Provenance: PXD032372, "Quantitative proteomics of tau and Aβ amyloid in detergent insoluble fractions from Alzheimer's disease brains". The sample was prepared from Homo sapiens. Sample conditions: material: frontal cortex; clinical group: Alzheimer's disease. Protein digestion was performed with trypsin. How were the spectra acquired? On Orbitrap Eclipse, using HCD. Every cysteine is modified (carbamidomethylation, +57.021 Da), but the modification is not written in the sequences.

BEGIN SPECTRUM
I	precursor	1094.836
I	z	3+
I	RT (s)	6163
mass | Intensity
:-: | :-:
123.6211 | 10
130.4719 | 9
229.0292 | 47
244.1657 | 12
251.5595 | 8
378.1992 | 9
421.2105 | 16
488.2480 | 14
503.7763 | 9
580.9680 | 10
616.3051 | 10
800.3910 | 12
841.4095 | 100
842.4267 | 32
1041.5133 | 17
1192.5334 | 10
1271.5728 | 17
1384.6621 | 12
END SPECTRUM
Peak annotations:
488.2480: y4
616.3051: y5 +Q
841.4095: y7 +PQ
421.2105: y7++
1041.5133: y9 +TV
1271.5728: y11 +DD
1384.6621: y12 +L
Likeliest peptide: EQQEDSSATSFSDLPLYLDDTVPQQSPER
Probability correct: 60%
Also possible: none
Observed mass: 3281.486 Da